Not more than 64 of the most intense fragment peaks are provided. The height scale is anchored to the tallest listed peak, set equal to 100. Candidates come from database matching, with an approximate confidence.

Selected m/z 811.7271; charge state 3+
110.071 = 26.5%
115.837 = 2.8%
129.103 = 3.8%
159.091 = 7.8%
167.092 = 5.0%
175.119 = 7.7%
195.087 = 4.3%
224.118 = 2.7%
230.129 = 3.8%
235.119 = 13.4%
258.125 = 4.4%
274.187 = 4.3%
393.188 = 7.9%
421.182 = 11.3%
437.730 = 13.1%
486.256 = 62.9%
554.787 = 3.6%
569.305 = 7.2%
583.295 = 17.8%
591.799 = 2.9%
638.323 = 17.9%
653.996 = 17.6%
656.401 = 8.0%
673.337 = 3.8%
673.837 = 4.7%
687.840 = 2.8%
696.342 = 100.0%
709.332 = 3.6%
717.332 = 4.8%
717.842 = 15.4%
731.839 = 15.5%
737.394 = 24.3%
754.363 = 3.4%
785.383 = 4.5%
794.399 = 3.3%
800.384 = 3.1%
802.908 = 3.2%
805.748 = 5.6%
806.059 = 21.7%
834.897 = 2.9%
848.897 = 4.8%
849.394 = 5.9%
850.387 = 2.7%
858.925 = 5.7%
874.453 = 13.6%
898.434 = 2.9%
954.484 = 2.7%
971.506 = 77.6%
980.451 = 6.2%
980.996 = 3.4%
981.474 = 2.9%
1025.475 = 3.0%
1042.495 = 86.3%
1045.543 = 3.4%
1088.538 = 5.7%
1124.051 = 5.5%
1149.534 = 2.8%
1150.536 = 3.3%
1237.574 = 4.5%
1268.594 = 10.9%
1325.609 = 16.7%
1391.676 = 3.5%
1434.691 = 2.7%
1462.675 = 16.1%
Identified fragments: 175.119 [y1+], 638.323 [y5+], 737.394 [y6+], 874.453 [y7+], 437.730 [y7++], 971.506 [y8+], 486.256 [y8++], 554.787 [y9++], 583.295 [y10++], 1391.676 [y12+], 696.342 [y12++], 858.925 [y15++], 1088.538 [y19++], 1124.051 [y20++], 258.125 [b2+], 717.332 [b6+], 1042.495 [b9+], 1268.594 [b11+], 1325.609 [b12+], 1462.675 [b13+], 731.839 [b13++], 848.897 [b15++], 898.434 [b16++], 954.484 [y8-NH3+], 687.840 [y12-NH3++], 1025.475 [b9-NH3+], 230.129 [a2+], 806.059 [p-NH3+++], 167.092 [internal-GH-CO], 195.087 [internal-GH], 235.119 [internal-HP], 421.182 [internal-PEGH], 110.071 [imm(H)], 159.091 [imm(W)], 849.394 [b15++ M+1]
Candidate sequences:
* WATDSRPIDPEGHPHVTQFSR (confident, 99%)
Mass error: -1.1 ppm; Intensity explained: 82%; Bonds covered: 11 of 20; From protein: Queuine tRNA-ribosyltransferase (tgt, B2UMR2); Position in protein: 298-318; Protein's organism: Akkermansia muciniphila; Neutral mass: 2432.159 Da

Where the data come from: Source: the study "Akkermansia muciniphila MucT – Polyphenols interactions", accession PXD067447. The sample comes from Akkermansia muciniphila ATCC BAA-835. Sample details: strain: MucT (ATCC BAA-835); material: cells; medium: basal medium; treatment: vehicle control; time: 21 h. Enzyme used for proteolysis: trypsin. Instrument = Orbitrap Exploris 480; fragmentation = HCD.